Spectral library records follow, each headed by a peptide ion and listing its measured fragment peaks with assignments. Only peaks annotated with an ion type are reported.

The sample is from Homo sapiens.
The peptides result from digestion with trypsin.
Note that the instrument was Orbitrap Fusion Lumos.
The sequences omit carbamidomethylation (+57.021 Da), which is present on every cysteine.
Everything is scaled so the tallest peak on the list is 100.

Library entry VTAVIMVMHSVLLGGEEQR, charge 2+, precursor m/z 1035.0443
- 175.119,8% y1+
- 201.123,8% b2+
- 254.150,37% b3-H2O+
- 272.160,22% b3+
- 303.177,15% y2+
- 343.234,24% a4+
- 371.230,37% b4+
- 385.244,15% int(TAVI)
- 484.314,25% b5+
- 597.342,11% b6-H2O+
- 615.354,29% b6+
- 675.305,41% y6+
- 714.421,11% b7+
- 788.391,27% y7+
- 793.387,15% y14++
- 901.476,31% y8+
- 982.517,19% b9+
- 1000.539,18% y9+
- 1087.572,72% y10+
- 1224.630,94% y11+
- 1355.670,100% y12+
- 1454.738,48% y13+
- 1585.778,59% y14+
Conf.: near certain, 99%

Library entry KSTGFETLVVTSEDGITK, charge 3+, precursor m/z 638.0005
- 201.123,17% y4-NH3++
- 248.161,19% y2+
- 272.161,68% int(GIT)
- 418.268,25% y4+
- 533.296,19% y5+
- 662.335,29% y6+
- 733.362,27% b7-H2O+
- 749.372,72% y7+
- 751.372,50% b7+
- 776.397,98% b15++
- 836.451,32% a8+
- 846.443,17% b8-H2O+
- 850.421,100% y8+
- 864.451,80% b8+
- 892.447,11% y17++
- 931.487,19% y9-H2O+
- 945.512,13% b9-H2O+
- 949.489,67% y9+
- 963.524,63% b9+
- 1048.549,24% y10+
- 1062.603,15% b10+
Conf.: near certain, 99%

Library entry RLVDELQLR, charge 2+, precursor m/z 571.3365
- 157.108,12% y1-H2O+
- 158.092,18% y1-NH3+
- 175.118,72% y1+
- 242.150,13% int(LQ)
- 271.175,12% y2-NH3+
- 467.265,10% b4-NH3+
- 484.288,72% b4+
- 529.346,22% y4+
- 562.825,100% precursor-NH3++
- 613.331,40% b5+
- 658.388,73% y5+
- 726.416,25% b6+
- 773.414,21% y6+
- 837.453,10% b7-NH3+
- 854.472,39% b7+
- 872.485,24% y7+
- 939.563,20% a8+
- 967.556,14% b8+
- 985.568,35% y8+
Conf.: near certain, 99%

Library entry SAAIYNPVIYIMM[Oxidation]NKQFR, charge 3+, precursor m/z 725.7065
- 159.076,64% b2+
- 169.133,22% int(PV-CO)
- 175.118,8% y1+
- 197.128,28% int(PV)
- 212.102,12% b3-H2O+
- 230.113,100% b3+
- 249.159,10% int(IY-CO)
- 276.134,14% int(QF)
- 277.153,11% int(IY)
- 278.113,31% int(YN)
- 310.212,15% int(PVI)
- 311.172,22% int(NPV)
- 315.202,18% a4+
- 322.185,9% y2+
- 325.187,7% b4-H2O+
- 343.199,13% b4+
- 375.164,6% int(YNP)
- 391.198,7% int(IYN)
- 450.248,8% y3+
- 473.275,7% int(PVIY)
- 474.232,11% int(YNPV)
- 648.344,8% y10-CH4SO++
- 680.347,12% y10++
- 692.381,13% y5+
- 746.410,23% y12-CH4SO++
- 746.912,23% y12-CH4SO++ M+1
- 775.422,8% y6-CH4SO+
- 778.410,50% y12++
- 778.911,58% y12++ M+1
- 835.432,22% y13++
- 839.416,12% y6+
- 906.464,17% y7-CH4SO+
- 916.959,22% y14++
- 917.461,31% y14++ M+1
- 970.459,35% y7+
- 973.493,6% y15++
- 1019.541,16% y8-CH4SO+
- 1083.540,23% y8+
- 1182.609,33% y9-CH4SO+
- 1246.605,51% y9+
- 1295.685,20% y10-CH4SO+
- 1359.695,25% y10+
- 1491.818,15% y12-CH4SO+
- 1555.821,11% y12+
- 1556.815,14% y12+ M+1
Conf.: near certain, 98%